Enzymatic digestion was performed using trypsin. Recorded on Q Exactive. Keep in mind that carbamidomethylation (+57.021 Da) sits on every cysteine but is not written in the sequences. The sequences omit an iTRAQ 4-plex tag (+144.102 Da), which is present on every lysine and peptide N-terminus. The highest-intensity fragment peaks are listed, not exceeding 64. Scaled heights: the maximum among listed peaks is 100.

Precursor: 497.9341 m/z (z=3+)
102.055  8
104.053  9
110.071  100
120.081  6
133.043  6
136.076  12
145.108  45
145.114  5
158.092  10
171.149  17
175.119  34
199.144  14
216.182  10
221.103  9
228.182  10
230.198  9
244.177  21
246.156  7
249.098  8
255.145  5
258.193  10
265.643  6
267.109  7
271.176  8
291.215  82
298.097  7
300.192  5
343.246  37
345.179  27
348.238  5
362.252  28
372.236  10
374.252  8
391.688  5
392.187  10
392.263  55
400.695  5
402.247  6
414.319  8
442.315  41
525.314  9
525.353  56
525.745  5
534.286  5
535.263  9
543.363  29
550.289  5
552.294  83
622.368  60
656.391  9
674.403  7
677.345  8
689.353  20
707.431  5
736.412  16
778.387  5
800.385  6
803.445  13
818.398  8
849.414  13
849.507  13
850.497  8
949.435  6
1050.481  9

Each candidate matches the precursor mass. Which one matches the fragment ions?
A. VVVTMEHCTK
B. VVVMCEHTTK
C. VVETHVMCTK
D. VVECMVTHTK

Answer: A (VVVTMEHCTK). Matching the b and y ions to the spectrum gives 15 for A, 7 for B, 5 for C and 4 for D.

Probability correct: 0.99
Peaks accounted for: 110.071 H immonium, 552.294 y3, 291.215 y1, 525.353 b4-18, 392.263 y2, 145.108 whole tag, 442.315 b3, 343.246 b2, 543.363 b4, 345.179 y4^2, 244.177 b1, 689.353 y4, 171.149 internal-VV-28, 199.144 internal-VV, 803.445 b6, 216.182 a1, 1050.481 y7, 104.053 M immonium, 656.391 b5-18, 535.263 y3-17, 102.055 E immonium, 818.398 y5, 414.319 a3, 374.252 y2-18, 249.098 internal-EH-18, 298.097 internal-HC, 267.109 internal-EH, 674.403 b5, 133.043 C(cam) immonium, 949.435 y6, 800.385 y5-18, 400.695 y5-18^2, 525.745 y7^2, 300.192 internal-VVT, 534.286 y3-18